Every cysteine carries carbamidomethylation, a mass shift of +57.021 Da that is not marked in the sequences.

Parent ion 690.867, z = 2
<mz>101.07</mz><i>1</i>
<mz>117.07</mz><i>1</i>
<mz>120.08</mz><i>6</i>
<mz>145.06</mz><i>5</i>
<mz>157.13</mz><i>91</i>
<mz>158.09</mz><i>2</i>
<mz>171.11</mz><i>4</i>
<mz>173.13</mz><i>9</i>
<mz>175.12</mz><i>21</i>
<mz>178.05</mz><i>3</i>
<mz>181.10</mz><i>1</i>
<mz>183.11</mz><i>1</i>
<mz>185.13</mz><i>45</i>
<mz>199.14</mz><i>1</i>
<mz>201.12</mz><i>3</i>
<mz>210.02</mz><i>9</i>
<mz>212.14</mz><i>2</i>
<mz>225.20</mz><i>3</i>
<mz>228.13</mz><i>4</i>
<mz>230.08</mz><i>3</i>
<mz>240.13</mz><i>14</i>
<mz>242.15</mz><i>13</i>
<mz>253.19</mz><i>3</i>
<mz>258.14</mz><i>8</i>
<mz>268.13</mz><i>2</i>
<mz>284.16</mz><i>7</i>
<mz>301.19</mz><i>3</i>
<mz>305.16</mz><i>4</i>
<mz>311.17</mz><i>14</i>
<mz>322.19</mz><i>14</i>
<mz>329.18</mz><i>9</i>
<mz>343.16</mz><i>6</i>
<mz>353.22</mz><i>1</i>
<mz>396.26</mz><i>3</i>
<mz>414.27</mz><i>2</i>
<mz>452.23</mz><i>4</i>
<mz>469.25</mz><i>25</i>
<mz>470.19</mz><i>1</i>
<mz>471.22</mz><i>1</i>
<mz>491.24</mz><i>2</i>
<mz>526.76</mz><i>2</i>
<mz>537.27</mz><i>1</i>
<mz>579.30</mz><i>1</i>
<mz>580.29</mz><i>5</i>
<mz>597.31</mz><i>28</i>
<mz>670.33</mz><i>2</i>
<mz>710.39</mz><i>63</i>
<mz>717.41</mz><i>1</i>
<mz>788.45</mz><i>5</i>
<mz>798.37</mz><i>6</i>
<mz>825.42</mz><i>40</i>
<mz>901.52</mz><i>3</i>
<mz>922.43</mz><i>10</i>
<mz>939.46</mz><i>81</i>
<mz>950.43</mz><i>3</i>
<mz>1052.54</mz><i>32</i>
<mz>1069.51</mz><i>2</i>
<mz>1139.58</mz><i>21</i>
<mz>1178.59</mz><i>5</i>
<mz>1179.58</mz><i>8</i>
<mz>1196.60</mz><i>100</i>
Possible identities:
1. ALGSLNDLQFFR | 99%
Molecular formula: C63H97N17O18
Bonds covered: 10 of 11
Protein match: Zinc-alpha-2-glycoprotein (AZGP1, P25311)
Observed mass: 1379.719 Da
Peptide ends: one end was not made by the enzyme
Residues the ladder does not order: A1-L2
Identified fragments:
| m/z | ion |
|---|---|
| 101.07 | immonium Q |
| 117.07 | internal GS-CO |
| 120.08 | immonium F |
| 145.06 | internal GS |
| 157.13 | a2 |
| 158.09 | y1-NH3 |
| 171.11 | internal LG |
| 173.13 | internal SL-CO |
| 175.12 | y1 |
| 183.11 | internal SL-H2O |
| 185.13 | b2 |
| 201.12 | internal SL |
| 228.13 | internal LN |
| 230.08 | internal ND |
| 240.13 | internal LGS-H2O |
| 242.15 | b3 |
| 258.14 | internal LGS |
| 301.19 | a4 |
| 305.16 | y2-NH3 |
| 311.17 | b4-H2O |
| 322.19 | y2 |
| 329.18 | b4 |
| 343.16 | internal LND |
| 452.23 | y3-NH3 |
| 469.25 | y3 |
| 471.22 | internal NDLQ |
| 579.30 | y4-H2O |
| 580.29 | y4-NH3 |
| 597.31 | y4 |
| 710.39 | y5 |
| 825.42 | y6 |
| 922.43 | y7-NH3 |
| 939.46 | y7 |
| 1052.54 | y8 |
| 1139.58 | y9 |
| 1178.59 | y10-H2O |
| 1179.58 | y10-NH3 |
| 1196.60 | y10 |

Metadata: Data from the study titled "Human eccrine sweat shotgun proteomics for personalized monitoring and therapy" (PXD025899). Source species: Homo sapiens. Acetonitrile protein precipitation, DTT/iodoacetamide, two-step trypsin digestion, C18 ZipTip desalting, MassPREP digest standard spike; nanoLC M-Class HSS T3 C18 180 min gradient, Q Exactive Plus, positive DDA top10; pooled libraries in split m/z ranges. Sample details: material: eccrine sweat; clinical group: healthy. Proteins were cut into peptides with trypsin. Data acquired on Q Exactive Plus. Fragment peaks have been charge-reduced to 1+ wherever their charge could be determined.